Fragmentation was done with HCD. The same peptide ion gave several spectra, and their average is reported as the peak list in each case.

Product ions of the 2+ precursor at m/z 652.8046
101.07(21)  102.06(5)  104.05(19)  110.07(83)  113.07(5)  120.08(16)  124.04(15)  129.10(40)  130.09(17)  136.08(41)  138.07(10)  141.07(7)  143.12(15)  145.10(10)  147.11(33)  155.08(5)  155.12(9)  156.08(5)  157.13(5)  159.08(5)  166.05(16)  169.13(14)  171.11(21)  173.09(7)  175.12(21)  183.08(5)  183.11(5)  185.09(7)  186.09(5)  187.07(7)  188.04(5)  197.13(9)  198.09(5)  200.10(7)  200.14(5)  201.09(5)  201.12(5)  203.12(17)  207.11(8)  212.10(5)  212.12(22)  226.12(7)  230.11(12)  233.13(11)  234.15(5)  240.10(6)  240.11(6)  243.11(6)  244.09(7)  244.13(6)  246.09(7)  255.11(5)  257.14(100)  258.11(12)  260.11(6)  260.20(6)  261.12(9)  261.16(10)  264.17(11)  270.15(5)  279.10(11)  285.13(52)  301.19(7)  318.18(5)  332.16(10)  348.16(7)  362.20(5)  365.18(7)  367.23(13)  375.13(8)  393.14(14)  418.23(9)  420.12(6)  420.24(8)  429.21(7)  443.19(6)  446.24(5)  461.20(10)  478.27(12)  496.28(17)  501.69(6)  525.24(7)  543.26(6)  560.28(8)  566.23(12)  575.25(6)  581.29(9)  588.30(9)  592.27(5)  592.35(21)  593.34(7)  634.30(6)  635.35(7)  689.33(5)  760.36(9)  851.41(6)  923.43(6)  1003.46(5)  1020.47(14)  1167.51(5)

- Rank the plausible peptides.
  1. HFPYAENQGNK (99%)

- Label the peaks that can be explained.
  257.14: a_2 | 110.07: immonium H | 285.13: b_2 | 136.08: immonium Y | 129.10: y_1-H2O | 147.11: y_1 | 101.07: immonium Q | 130.09: y_1-NH3 | 120.08: immonium F | 1020.47: y_9 | 332.16: int PYA | 461.20: int PYAE | 261.16: y_2 | 760.36: y_7 | 560.28: y_5 | 429.21: y_4-NH3 | 923.43: y_8 | 543.26: y_5-NH3 | 443.19: int AENQ | 244.13: y_2-NH3 | 575.25: int PYAEN | 1003.46: y_9-NH3 | 102.06: immonium E | 689.33: y_6 | 318.18: y_3 | 446.24: y_4

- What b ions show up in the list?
  b2.

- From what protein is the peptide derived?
  L-lysine 2,3-aminomutase (epmB, P39280), residues 131 to 141.